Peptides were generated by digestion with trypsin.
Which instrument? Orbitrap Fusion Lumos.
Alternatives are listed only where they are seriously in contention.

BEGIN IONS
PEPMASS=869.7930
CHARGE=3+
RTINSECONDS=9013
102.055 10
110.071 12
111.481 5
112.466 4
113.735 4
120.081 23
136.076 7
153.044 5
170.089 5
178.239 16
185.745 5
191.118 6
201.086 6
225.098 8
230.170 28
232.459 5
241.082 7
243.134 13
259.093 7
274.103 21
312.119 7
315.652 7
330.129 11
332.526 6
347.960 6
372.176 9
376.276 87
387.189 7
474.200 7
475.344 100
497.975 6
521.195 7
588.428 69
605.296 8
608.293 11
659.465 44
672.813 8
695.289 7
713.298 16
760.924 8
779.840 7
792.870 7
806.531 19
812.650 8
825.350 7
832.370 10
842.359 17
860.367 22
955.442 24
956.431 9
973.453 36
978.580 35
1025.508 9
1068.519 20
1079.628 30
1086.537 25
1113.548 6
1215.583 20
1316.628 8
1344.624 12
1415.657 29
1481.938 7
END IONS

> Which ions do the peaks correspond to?
y1 +K(tmt)	376.28
y2 +V	475.34
y3 +L	588.43
y4 +A	659.47
y5 +F	806.53
y7 +GD	978.58
y8 +T	1079.63
b6	713.30
b7 +F	860.37
b8 +I	973.45
b9 +L	1086.54
b10 +E	1215.58
b10++	608.29
b11 +E	1344.62
b11++	672.81
b12 +A	1415.66
b6-H2O	695.29
b7-H2O	842.36
b8-H2O	955.44
b8-NH3	956.43
b9-H2O	1068.52
a1	102.06
a7	832.37
a11	1316.63
int. EA	201.09
int. EE-H2O	241.08
int. LE	243.13
int. EE	259.09
int. TGD	274.10
int. EEA-H2O	312.12
int. EEA	330.13
int. LEE	372.18
int. ITGD	387.19
immonium H	110.07
immonium F	120.08
tag ion	230.17

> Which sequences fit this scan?
EFNGQHFILEEAITGDFALVK(tmt) [0.99]

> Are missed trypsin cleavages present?
The peptide contains none.